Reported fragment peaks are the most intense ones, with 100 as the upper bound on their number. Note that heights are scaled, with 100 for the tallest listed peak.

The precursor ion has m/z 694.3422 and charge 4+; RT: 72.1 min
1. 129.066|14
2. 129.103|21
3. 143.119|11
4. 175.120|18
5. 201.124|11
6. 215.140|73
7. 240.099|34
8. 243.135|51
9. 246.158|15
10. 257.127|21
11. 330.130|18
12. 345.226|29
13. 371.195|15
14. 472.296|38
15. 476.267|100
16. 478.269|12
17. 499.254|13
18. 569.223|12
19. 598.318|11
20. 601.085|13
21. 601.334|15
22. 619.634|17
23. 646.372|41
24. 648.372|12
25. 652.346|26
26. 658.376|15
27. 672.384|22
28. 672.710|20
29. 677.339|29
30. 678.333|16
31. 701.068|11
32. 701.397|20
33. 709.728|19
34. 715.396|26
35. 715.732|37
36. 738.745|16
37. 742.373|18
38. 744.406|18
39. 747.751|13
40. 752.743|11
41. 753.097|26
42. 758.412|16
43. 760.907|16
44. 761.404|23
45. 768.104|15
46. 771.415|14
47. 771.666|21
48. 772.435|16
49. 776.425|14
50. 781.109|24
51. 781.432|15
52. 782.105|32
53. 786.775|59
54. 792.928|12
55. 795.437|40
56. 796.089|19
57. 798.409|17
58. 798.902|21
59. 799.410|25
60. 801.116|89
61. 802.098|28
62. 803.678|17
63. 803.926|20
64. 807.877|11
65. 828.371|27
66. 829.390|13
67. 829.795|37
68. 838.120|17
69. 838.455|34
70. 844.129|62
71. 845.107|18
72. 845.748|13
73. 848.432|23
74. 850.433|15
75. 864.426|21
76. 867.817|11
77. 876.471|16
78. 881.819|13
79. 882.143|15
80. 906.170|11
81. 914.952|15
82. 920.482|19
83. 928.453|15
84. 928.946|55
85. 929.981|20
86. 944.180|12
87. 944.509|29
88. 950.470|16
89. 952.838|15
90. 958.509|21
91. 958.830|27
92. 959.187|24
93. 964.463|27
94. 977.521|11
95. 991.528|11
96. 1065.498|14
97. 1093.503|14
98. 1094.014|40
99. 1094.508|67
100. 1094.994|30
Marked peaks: 175.120 y1, 215.140 a2, 243.135 b2, 246.158 y2, 345.226 y3, 476.267 y4, 646.372 y6, 677.339 b11^2, 761.404 y7, 798.409 b13^2, 848.432 y8, 928.453 b15^2, 1093.503 b19^2
Putative peptide: IENHEGVRRFDEIMEASDGIMVAR
P(correct): 99%
Modified residues: none
Elemental formula: C116H188N36O39S2
Calculated mass: 2773.3276 Da
Matched intensity: 19%
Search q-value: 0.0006
From protein: Pyruvate kinase (PKM, A0ABM5EXZ5)
Location: 309-332
Protein's organism: Pogona vitticeps
Measured neutral mass: 2773.340 Da
Order taken from the database: I1-E2, N3-D11, E12-I13, M14-E15

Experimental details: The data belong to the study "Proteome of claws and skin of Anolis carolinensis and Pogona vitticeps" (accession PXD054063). The study's record names Anolis carolinensis and Pogona vitticeps. Protease: trypsin. Setup: Orbitrap Exploris 480, HCD.